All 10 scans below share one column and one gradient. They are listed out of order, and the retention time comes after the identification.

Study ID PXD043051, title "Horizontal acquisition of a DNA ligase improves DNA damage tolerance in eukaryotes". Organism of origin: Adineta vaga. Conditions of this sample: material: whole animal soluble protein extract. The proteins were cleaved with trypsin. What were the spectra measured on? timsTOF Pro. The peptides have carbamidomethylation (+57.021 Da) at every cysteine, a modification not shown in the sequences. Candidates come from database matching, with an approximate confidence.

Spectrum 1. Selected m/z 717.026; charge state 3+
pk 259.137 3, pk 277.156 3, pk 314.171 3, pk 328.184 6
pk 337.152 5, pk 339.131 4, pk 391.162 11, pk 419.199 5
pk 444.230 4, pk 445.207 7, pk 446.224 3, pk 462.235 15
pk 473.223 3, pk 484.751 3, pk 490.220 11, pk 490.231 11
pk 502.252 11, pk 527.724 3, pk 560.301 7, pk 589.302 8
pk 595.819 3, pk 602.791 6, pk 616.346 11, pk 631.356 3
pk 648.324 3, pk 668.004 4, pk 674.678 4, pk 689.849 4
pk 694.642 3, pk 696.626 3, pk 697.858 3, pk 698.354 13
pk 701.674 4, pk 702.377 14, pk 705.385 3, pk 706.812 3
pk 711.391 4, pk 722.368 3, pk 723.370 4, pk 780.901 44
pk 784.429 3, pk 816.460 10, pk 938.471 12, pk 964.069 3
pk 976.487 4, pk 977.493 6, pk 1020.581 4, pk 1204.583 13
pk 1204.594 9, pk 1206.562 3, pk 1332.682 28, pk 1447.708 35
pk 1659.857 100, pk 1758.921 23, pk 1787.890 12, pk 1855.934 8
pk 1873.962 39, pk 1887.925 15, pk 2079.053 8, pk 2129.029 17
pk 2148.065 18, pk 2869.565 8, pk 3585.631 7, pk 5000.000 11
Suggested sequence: AGFDVVLDKPMCLSLQEAR, 90%
Fragment annotation: 314.171 (int(DVV)); 391.162 (b4); 462.235 (a5); 490.231 (b5); 589.302 (b6); 602.791 (y10 2+); 616.346 (y5); 702.377 (b7); 780.901 (y13 2+); 816.460 (y7); 976.487 (y8); 1204.583 (y10); 1332.682 (y11); 1447.708 (y12); 1659.857 (y14); 1758.921 (y15); 1855.934 (y16-H2O); 1873.962 (y16)
Recorded at 74.3 min

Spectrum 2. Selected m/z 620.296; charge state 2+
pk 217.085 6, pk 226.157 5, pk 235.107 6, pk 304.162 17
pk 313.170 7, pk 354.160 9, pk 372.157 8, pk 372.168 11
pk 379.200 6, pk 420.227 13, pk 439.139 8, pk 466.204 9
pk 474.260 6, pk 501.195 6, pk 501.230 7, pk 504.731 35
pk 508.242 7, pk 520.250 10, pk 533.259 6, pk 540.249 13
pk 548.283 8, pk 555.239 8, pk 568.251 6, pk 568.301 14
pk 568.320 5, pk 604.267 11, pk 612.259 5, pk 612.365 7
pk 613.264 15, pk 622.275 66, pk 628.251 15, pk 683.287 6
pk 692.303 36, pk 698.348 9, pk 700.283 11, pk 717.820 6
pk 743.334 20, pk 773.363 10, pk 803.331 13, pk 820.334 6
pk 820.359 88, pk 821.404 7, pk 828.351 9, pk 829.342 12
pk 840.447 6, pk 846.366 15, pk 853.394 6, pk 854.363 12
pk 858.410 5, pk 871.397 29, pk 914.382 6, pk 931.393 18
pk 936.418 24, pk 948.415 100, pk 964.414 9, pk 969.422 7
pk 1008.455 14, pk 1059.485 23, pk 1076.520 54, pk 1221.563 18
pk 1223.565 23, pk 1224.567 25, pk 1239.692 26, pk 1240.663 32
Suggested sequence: YKQQCLDER, 99%
Fragment annotation: 304.162 (y2); 420.227 (b3); 466.204 (y7-NH3 2+); 548.283 (b4); 692.303 (y5); 803.331 (y6-NH3); 820.359 (y6); 821.404 (b6); 931.393 (y7-NH3); 936.418 (b7); 948.415 (y7); 1059.485 (y8-NH3); 1076.520 (y8)
Recorded at 4.7 min

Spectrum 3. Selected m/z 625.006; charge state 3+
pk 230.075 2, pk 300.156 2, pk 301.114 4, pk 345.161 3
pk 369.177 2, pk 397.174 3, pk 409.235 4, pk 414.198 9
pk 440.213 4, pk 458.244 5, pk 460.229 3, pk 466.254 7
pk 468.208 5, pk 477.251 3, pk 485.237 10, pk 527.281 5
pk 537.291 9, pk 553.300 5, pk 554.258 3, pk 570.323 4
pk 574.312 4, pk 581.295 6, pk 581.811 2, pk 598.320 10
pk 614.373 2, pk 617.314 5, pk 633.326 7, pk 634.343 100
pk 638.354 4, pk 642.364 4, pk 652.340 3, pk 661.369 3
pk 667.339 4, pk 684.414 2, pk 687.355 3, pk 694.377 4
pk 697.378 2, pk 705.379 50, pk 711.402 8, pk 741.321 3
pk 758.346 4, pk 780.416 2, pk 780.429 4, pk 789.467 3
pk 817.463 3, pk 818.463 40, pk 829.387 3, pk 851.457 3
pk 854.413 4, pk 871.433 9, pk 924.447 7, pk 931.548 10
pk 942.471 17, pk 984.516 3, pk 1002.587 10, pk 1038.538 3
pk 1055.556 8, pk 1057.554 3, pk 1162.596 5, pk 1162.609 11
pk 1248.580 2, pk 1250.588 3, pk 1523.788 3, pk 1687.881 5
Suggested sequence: ALDNALICAILAPAGPHR, 99%
Fragment annotation: 300.156 (b3); 301.114 (int(DNA)); 345.161 (int(ICA)); 397.174 (b4-NH3); 409.235 (y3); 414.198 (b4); 458.244 (int(ALIC)); 460.229 (int(PAGPH)); 466.254 (y4); 468.208 (b5-NH3); 485.237 (b5); 537.291 (y5); 570.323 (a6); 581.295 (b6-NH3); 581.811 (y11 2+); 598.320 (b6); 617.314 (y6-NH3); 634.343 (y6); 638.354 (y12 2+); 694.377 (b7-NH3); 705.379 (y7); 711.402 (b7); 818.463 (y8); 854.413 (b8-NH3); 871.433 (b8); 931.548 (y9); 942.471 (b9); 1002.587 (y10); 1038.538 (b10-NH3); 1055.556 (b10); 1162.609 (y11)
Recorded at 79.9 min

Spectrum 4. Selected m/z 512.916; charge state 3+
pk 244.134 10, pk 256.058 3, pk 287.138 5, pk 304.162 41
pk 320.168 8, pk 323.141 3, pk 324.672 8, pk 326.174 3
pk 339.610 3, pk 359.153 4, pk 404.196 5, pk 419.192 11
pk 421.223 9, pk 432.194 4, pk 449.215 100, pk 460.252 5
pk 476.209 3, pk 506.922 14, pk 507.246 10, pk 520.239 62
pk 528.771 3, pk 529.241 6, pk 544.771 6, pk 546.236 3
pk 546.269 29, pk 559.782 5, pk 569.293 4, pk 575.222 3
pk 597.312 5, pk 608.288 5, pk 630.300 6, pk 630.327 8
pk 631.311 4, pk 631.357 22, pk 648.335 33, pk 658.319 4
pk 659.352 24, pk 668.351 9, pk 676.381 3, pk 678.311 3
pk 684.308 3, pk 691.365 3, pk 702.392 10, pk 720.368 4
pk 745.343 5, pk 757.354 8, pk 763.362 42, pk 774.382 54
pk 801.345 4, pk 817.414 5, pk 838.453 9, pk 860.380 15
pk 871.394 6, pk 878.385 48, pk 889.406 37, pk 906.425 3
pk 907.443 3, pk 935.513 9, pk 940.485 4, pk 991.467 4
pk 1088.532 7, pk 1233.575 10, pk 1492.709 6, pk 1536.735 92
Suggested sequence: RYEPIDDKTDER, 99%
Fragment annotation: 287.138 (y2-NH3); 304.162 (y2); 320.168 (b2); 324.672 (y5 2+); 326.174 (int(PID)); 419.192 (y3); 421.223 (a3); 432.194 (b3-NH3); 449.215 (b3); 507.246 (parent-NH3 3+); 520.239 (y4); 529.241 (b4-NH3); 544.771 (y9 2+); 546.269 (b4); 559.782 (b9 2+); 569.293 (int(PIDDK)); 608.288 (b10-H2O 2+); 630.327 (y5-H2O); 631.311 (y5-NH3); 631.357 (a5); 648.335 (y5); 659.352 (b5); 745.343 (y6-H2O); 757.354 (b6-NH3); 763.362 (y6); 774.382 (b6); 860.380 (y7-H2O); 871.394 (b7-H2O); 878.385 (y7); 889.406 (b7); 991.467 (y8); 1088.532 (y9); 1233.575 (b10); 1536.735 (parent)
Recorded at 11.3 min

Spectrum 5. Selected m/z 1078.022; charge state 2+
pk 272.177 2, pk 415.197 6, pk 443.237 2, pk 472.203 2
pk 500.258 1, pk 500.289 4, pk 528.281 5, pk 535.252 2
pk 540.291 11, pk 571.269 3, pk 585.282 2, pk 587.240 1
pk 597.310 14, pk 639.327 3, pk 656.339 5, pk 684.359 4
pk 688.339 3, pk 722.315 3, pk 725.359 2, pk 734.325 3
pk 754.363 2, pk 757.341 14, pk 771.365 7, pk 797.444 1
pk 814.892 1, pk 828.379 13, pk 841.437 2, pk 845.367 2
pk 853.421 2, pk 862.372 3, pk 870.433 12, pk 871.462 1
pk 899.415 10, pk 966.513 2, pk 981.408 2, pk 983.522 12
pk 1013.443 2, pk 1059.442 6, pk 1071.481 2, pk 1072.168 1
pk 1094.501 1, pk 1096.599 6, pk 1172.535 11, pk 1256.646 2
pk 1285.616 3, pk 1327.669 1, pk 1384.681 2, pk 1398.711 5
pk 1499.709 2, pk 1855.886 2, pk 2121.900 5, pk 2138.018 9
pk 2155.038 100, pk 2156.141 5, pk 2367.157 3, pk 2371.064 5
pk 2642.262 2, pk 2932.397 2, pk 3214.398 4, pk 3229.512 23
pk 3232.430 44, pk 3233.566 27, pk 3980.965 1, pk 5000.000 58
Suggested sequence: WVEIQDVILCAACGPPGGGR, 99%
Fragment annotation: 415.197 (b3); 443.237 (y5); 500.289 (a4); 528.281 (b4); 540.291 (y6); 597.310 (y7); 656.339 (b5); 757.341 (y8); 771.365 (b6); 828.379 (y9); 870.433 (b7); 899.415 (y10); 983.522 (b8); 1059.442 (y11); 1096.599 (b9); 1172.535 (y12); 1256.646 (b10); 1285.616 (y13); 1327.669 (b11); 1384.681 (y14); 1398.711 (b12); 1499.709 (y15); 2155.038 (parent)
Recorded at 93.4 min

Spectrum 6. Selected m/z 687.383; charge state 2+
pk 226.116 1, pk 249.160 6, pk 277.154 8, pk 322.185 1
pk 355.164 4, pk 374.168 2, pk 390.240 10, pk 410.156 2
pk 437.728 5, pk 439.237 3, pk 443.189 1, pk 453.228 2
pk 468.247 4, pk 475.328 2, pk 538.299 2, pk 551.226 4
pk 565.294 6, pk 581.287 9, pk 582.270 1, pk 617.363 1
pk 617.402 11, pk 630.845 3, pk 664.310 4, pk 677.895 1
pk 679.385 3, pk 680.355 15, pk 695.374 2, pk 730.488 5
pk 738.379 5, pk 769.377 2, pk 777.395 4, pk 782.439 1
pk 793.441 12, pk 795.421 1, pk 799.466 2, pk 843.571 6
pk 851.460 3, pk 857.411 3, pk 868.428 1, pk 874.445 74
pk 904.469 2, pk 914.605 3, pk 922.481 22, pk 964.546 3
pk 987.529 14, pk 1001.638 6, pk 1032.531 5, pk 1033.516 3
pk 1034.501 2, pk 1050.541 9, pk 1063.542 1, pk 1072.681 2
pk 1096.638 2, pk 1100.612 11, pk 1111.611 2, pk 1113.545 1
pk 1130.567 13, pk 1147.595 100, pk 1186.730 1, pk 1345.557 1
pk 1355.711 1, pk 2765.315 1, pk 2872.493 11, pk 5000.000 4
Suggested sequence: IIPQEIVQMFR, 99%
Fragment annotation: 322.185 (y2); 355.164 (int(PQE)); 453.228 (y3); 468.247 (int(IPQE)); 565.294 (y9-H2O 2+); 581.287 (y4); 630.845 (y10 2+); 680.355 (y5); 695.374 (int(PQEIVQ)); 793.441 (y6); 904.469 (y7-H2O); 922.481 (y7); 1032.531 (y8-H2O); 1033.516 (y8-NH3); 1050.541 (y8); 1130.567 (y9-NH3); 1147.595 (y9)
Recorded at 80.6 min

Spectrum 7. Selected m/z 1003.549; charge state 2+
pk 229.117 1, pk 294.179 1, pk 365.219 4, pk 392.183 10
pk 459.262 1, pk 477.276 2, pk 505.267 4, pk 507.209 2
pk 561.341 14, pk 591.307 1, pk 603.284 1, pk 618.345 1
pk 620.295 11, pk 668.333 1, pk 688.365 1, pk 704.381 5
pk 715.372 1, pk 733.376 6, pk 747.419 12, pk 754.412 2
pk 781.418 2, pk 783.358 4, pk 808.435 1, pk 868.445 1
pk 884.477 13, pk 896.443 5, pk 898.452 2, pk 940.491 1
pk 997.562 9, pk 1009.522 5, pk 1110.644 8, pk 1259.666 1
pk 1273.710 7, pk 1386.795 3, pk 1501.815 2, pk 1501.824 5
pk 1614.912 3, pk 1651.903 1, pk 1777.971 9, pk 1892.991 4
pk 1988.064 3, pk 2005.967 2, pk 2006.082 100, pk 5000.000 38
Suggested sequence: LDYIDLYLIHWPVAFK, 99%
Fragment annotation: 229.117 (b2); 294.179 (y2); 365.219 (y3); 392.183 (b3); 505.267 (b4); 507.209 (int(DYID)); 561.341 (y5); 620.295 (b5); 715.372 (b6-H2O); 733.376 (b6); 747.419 (y6); 868.445 (a7); 884.477 (y7); 896.443 (b7); 997.562 (y8); 1009.522 (b8); 1110.644 (y9); 1259.666 (b10); 1273.710 (y10); 1386.795 (y11); 1501.824 (y12); 1614.912 (y13); 1777.971 (y14); 1892.991 (y15); 2006.082 (parent)
Recorded at 96.0 min

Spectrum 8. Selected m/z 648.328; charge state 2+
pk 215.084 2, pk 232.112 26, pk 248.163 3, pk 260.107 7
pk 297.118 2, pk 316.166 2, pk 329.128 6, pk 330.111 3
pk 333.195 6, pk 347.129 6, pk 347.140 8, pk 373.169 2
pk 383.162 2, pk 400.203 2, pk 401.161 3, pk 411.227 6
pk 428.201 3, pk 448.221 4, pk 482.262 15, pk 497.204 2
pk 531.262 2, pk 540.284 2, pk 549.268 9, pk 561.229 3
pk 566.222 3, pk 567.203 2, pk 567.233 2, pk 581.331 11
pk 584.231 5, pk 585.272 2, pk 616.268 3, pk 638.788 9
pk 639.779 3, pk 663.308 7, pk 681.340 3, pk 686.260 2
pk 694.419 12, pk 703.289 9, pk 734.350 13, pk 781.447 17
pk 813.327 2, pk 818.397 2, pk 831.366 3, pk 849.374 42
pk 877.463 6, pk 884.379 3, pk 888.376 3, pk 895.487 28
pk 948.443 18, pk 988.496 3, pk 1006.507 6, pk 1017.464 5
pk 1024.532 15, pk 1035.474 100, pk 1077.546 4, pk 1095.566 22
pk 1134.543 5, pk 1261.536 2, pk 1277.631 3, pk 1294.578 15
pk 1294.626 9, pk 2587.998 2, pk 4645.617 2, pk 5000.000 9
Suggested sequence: EAAENSLVAYTK, 99%
Fragment annotation: 248.163 (y2); 373.169 (a4); 383.162 (b4-H2O); 401.161 (b4); 411.227 (y3); 482.262 (y4); 497.204 (b5-H2O); 581.331 (y5); 584.231 (b6-H2O); 694.419 (y6); 781.447 (y7); 877.463 (y8-H2O); 895.487 (y8); 1006.507 (y9-H2O); 1024.532 (y9); 1077.546 (y10-H2O); 1095.566 (y10)
Recorded at 34.4 min

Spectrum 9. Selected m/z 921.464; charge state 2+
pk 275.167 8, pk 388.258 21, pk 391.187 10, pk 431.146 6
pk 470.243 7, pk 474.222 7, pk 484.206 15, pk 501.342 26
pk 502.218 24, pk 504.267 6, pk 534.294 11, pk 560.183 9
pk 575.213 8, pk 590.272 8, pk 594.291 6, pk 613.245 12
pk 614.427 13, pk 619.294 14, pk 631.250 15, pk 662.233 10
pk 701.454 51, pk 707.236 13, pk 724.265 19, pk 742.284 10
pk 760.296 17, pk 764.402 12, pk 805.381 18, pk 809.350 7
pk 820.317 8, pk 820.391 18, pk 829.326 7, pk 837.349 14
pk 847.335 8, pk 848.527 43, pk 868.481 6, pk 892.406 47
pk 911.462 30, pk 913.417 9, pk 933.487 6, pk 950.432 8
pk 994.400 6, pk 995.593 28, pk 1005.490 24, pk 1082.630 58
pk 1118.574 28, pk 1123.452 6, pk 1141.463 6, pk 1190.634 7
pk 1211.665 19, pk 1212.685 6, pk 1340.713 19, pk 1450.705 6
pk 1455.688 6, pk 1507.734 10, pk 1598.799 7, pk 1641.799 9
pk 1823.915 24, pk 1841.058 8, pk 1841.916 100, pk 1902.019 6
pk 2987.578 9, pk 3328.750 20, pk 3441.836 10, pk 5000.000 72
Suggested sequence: TVDGEEESFFSLLLQK, 99%
Fragment annotation: 275.167 (y2); 388.258 (y3); 474.222 (a5); 484.206 (b5-H2O); 501.342 (y4); 502.218 (b5); 613.245 (b6-H2O); 614.427 (y5); 631.250 (b6); 701.454 (y6); 742.284 (b7-H2O); 760.296 (b7); 829.326 (b8-H2O); 847.335 (b8); 848.527 (y7); 994.400 (b9); 995.593 (y8); 1082.630 (y9); 1123.452 (b10-H2O); 1141.463 (b10); 1211.665 (y10); 1340.713 (y11); 1641.799 (y14); 1841.916 (parent)
Apparently also in the isolation window: DEFANM[+15.9949]LISWDIDEK [z=2] - 504.267 (y4); 619.294 (y5); 724.265 (b6); 837.349 (b7); 892.406 (y7); 950.432 (b8); 1005.490 (y8); 1118.574 (y9)
Recorded at 92.7 min

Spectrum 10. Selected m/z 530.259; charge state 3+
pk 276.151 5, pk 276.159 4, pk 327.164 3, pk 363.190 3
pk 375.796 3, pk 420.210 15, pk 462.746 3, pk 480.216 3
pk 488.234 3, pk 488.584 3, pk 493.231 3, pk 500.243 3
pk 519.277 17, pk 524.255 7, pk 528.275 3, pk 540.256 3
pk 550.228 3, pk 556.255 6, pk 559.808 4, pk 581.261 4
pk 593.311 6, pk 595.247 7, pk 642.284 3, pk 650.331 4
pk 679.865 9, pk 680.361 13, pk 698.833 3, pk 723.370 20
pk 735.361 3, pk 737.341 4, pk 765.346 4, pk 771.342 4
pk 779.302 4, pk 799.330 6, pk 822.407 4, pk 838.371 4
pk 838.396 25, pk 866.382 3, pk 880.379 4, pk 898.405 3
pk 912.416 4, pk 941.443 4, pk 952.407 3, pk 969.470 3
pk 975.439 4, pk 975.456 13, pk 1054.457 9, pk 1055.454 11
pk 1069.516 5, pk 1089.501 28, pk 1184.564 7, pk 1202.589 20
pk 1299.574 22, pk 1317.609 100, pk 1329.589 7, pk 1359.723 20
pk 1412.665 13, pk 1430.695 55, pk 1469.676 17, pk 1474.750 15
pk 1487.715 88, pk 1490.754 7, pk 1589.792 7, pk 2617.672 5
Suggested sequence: TGLDLNHDGFVGSEK, 99%
Fragment annotation: 276.159 (y2); 363.190 (y3); 420.210 (y4); 488.234 (y9 2+); 519.277 (y5); 524.255 (parent-H2O 3+); 723.370 (y7); 735.361 (y14-H2O 2+); 838.396 (y8); 975.456 (y9); 1089.501 (y10); 1184.564 (y11-H2O); 1202.589 (y11); 1317.609 (y12); 1430.695 (y13); 1487.715 (y14)
Recorded at 41.7 min